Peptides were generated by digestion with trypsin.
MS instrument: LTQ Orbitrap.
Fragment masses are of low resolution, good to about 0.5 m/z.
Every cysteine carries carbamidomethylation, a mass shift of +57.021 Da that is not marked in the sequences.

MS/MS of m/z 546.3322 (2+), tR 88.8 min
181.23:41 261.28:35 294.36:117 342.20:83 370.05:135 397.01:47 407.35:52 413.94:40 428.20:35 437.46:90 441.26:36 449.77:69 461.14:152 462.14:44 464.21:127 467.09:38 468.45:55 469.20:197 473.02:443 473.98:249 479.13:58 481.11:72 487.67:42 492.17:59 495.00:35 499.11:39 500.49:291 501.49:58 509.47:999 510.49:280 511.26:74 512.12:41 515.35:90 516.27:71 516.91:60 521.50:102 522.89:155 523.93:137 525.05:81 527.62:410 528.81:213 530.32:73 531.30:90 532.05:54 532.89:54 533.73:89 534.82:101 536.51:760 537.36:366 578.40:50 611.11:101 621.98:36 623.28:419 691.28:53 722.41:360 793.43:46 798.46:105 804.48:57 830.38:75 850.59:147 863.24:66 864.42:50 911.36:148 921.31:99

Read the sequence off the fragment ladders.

The precursor has m/z 546.3322 and charge 2+, which gives a neutral mass of 1090.650 Da.

y series, reading in from the C-terminus, initial value water plus a proton (19.018):
y? 181.23: +162.21 = a gap (residues unknown)
y? 294.36: +113.13 = L/I
y? 407.35: +112.99 = L/I
y? 623.28: +215.93 = a gap that could be D + T, or E + S
y? 722.41: +99.13 = V
y? 793.43: +71.02 = A
y? 850.59: +57.16 = G
y? 921.31: +70.72 = A
What remains between the final y ion and the whole peptide (MH+)? 170.35 = a gap that could be A + V, or G + L/I

Here is the b series, read from the N-terminus and starting from a proton (1.007):
b? 370.05: +369.04 = a gap (residues unknown)
b? 469.20: +99.15 = V
b? 798.46: +329.26 = a gap (residues unknown)
b? 911.36: +112.90 = L/I
Step from the last b ion to MH+ less water: 162.29 = a gap (residues unknown)

That gives [gap 170.35]AGAV[gap 215.93]LL[gap 162.21]; these steps do not settle the rest. I and L are not distinguished.

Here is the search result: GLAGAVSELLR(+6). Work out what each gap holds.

- GL: calculated 170.106, observed 170.35
- SE: calculated 216.075, observed 215.93
- R(+6): calculated 162.121, observed 162.21
Whole peptide: calculated 1090.644 Da, measured 1090.650.

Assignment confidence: firm, 99%
Fragment annotation: [(181.23, "y1"), (294.36, "y2"), (342.20, "a5"), (370.05, "b5"), (407.35, "y3"), (441.26, "a6"), (461.14, "y9^2"), (469.20, "b6"), (623.28, "y5"), (722.41, "y6"), (793.43, "y7"), (798.46, "b9"), (850.59, "y8"), (911.36, "b10"), (921.31, "y9")]